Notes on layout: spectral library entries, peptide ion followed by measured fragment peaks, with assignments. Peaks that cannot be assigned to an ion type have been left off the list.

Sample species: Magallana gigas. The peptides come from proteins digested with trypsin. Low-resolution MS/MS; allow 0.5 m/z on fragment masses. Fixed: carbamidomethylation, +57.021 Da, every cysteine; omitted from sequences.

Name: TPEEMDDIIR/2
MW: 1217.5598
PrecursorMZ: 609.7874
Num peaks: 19
288.27 7 y(2)
401.39 11 y(3)
457.17 9 b(4)
516.31 14 y(4)
559.40 100 y(9)^2
571.22 5 b(5)-17
588.31 10 b(5)
600.97 57 parent-18^2
631.35 23 y(5)
632.43 5 y(5) isotope
703.39 8 b(6)
762.36 29 y(6)
763.47 16 y(6) isotope
818.35 6 b(7)
891.43 24 y(7)
892.41 10 y(7) isotope
1002.49 11 y(8)-18
1020.42 22 y(8)
1021.41 9 y(8) isotope
Conf.: 99%

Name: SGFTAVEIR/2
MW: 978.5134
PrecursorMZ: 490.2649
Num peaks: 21
175.07 4 y(1)
288.26 6 y(2)
292.14 8 b(3)
375.21 4 b(4)-18
393.14 9 b(4)
417.14 23 y(3)
446.20 13 b(5)-18
464.20 18 b(5)
465.35 3 b(5) isotope
481.29 100 parent-18^2
516.25 34 y(4)
517.21 5 y(4) isotope
545.20 3 b(6)-18
563.22 9 b(6)
564.28 3 b(6) isotope
587.29 20 y(5)
588.29 3 y(5) isotope
688.36 27 y(6)
689.37 5 y(6) isotope
692.32 4 b(7)
805.30 4 b(8)
Conf.: 99%